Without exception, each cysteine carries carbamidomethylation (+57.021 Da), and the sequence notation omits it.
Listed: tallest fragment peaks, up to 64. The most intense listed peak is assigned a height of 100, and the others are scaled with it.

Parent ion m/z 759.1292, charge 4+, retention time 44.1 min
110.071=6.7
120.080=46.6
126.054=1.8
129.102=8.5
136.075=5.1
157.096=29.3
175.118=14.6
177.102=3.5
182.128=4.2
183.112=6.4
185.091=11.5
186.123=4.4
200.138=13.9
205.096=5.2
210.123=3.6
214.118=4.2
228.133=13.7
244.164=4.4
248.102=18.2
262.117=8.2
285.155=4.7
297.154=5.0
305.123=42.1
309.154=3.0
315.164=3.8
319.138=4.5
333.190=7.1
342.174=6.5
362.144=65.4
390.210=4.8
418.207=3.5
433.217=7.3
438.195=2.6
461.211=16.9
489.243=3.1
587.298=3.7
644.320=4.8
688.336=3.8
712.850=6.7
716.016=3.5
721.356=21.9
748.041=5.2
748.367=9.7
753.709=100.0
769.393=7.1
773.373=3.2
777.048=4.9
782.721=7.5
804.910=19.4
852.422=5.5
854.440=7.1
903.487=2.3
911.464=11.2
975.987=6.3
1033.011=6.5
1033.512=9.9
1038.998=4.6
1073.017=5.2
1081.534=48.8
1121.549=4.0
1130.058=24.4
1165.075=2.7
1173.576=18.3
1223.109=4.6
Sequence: [+43.0058]-GFGGVQVSPPNENVAIHNPFRPWWER (confidence 0.99)
PTMs: carbamylation on the N-terminus
Precursor error: +2.7 ppm
Peak identities:
175.118 → y1
773.373 → y5
587.298 → y8++
644.320 → y9++
712.850 → y10++
769.393 → y11++
804.910 → y12++
854.440 → y13++
911.464 → y14++
975.987 → y15++
1033.011 → y16++
1081.534 → y17++
721.356 → y17+++
1130.058 → y18++
753.709 → y18+++
782.721 → y19+++
1223.109 → y20++
248.102 → b2
305.123 → b3
362.144 → b4
461.211 → b5
688.336 → b7
1073.017 → y17-NH3++
1121.549 → y18-NH3++
433.217 → a5
129.102 → int GV-CO
157.096 → int GV
177.102 → int FG-CO
185.091 → int SP
186.123 → int NV-CO
200.138 → int VQ-CO
205.096 → int FG
214.118 → int NV
228.133 → int VQ
262.117 → int FGG
285.155 → int GVQ
297.154 → int QVS-H2O
309.154 → int PPN
315.164 → int QVS
342.174 → int GGVQ
438.195 → int PPNE
110.071 → immonium H
120.080 → immonium F
1033.512 → y16++ isotope

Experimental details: The sample material stems from Homo sapiens. Sample conditions: material: urine; clinical group: healthy; extract: protein fraction (ultrafiltration retentate, digested); fraction: fraction 7-9; method: LC-MS/MS, Q Exactive. The fragmentation method was HCD.